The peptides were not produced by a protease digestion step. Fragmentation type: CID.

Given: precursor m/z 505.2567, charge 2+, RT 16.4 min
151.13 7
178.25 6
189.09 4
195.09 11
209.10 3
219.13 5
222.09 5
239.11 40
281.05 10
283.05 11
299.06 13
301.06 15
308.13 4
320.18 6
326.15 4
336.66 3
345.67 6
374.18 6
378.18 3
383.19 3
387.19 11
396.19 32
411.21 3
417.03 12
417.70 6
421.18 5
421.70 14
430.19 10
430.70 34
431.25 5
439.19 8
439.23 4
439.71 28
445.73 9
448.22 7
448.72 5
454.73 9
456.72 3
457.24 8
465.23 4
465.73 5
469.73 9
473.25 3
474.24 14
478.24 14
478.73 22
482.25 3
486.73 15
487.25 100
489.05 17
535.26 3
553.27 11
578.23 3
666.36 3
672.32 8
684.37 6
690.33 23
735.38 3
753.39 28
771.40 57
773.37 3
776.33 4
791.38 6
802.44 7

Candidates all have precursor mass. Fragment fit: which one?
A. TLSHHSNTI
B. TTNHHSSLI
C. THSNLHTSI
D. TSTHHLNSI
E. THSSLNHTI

Pick C, THSNLHTSI.

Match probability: 99%
Annotation: 219.13 (y2), 320.18 (y3), 457.24 (y4), 684.37 (y6), 771.40 (y7), 454.73 (y8^2), 239.11 (b2), 326.15 (b3), 553.27 (b5), 690.33 (b6), 345.67 (b6^2), 791.38 (b7), 396.19 (b7^2), 439.71 (b8^2), 439.23 (y4-18), 666.36 (y6-18), 753.39 (y7-18), 445.73 (y8-18^2), 308.13 (b3-18), 535.26 (b5-18), 672.32 (b6-18), 336.66 (b6-18^2), 773.37 (b7-18), 387.19 (b7-18^2), 430.70 (b8-18^2), 189.09 (TS internal)